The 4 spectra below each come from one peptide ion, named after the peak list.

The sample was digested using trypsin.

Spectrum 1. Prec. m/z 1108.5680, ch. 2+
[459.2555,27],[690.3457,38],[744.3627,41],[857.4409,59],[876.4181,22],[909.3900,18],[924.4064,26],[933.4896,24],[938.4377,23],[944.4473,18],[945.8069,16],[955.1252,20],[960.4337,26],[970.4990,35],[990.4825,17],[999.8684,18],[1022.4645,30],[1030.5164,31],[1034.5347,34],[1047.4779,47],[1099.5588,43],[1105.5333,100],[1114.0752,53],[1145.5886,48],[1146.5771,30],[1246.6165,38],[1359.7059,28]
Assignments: 690.3457 -> y6; 744.3627 -> b7; 857.4409 -> b8; 1099.5588 -> precursor-H2O^2; 1145.5886 -> y11; 1246.6165 -> y12; 1359.7059 -> y13
Ranking:
* AMLEDIAILTGGEVISEELGR (0.90)
PTMs: none | Formula: C95H162N24O34S | Mass error: -8.6 ppm | Explained intensity: 32%

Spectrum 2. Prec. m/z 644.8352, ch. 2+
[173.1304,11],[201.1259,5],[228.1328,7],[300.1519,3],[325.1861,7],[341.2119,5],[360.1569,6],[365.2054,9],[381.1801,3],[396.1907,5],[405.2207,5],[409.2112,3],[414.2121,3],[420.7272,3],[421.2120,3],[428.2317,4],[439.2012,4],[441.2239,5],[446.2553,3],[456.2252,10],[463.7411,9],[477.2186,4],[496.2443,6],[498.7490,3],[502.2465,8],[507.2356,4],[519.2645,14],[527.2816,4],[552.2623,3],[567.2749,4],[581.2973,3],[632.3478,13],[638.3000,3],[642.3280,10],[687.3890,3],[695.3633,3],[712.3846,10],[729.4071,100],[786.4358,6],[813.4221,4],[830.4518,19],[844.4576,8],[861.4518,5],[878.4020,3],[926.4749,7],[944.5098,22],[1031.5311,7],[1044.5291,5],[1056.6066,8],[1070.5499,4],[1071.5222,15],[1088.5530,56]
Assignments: 173.1304 -> a2; 201.1259 -> b2; 228.1328 -> int(IN); 325.1861 -> int(PIN); 365.2054 -> y6^2; 405.2207 -> y3; 456.2252 -> int(PINM); 463.7411 -> y8-H2O^2; 502.2465 -> y4-NH3; 519.2645 -> y4; 632.3478 -> y5; 712.3846 -> y6-NH3; 729.4071 -> y6; 813.4221 -> y7-NH3; 830.4518 -> y7; 926.4749 -> y8-H2O; 944.5098 -> y8; 1031.5311 -> y9; 1070.5499 -> y10-H2O; 1071.5222 -> y10-NH3; 1088.5530 -> y10
Ranking:
* SIGSNTPINMVR (0.99)
PTMs: none | Formula: C53H93N17O18S | Mass error: -3.6 ppm | Explained intensity: 72%

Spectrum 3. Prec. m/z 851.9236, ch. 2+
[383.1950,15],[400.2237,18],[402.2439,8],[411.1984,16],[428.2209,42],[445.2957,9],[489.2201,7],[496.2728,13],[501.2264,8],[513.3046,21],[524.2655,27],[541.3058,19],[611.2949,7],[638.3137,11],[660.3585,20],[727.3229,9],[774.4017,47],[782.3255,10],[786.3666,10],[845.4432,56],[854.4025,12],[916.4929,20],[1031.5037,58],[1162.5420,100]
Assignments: 428.2209 -> b4; 524.2655 -> b5-NH3; 541.3058 -> b5; 638.3137 -> y13^2; 660.3585 -> y7; 774.4017 -> y8; 786.3666 -> y16-H2O^2; 845.4432 -> y9; 916.4929 -> y10; 1031.5037 -> y11; 1162.5420 -> y12
Ranking:
* LANEIMDAANNTGAAVK (0.90)
PTMs: none | Formula: C70H119N21O26S | Mass error: -1.7 ppm | Explained intensity: 73%

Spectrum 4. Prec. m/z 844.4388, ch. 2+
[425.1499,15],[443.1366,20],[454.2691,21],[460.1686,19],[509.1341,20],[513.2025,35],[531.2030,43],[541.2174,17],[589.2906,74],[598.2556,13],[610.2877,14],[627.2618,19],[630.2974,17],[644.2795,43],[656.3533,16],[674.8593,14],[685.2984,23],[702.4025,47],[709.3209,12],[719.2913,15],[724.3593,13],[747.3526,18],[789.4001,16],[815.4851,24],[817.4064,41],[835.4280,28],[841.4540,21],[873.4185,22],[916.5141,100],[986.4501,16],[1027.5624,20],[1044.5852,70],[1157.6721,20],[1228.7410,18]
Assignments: 443.1366 -> b4-NH3; 460.1686 -> b4; 531.2030 -> b5; 627.2618 -> b6-NH3; 644.2795 -> b6; 702.4025 -> y6; 815.4851 -> y7; 835.4280 -> precursor-H2O^2; 1027.5624 -> y9-NH3; 1044.5852 -> y9; 1157.6721 -> y10
Ranking:
* SNEEALQTIIEAIEK (0.90)
PTMs: none | Formula: C72H122N18O28 | Mass error: -2.7 ppm | Explained intensity: 38%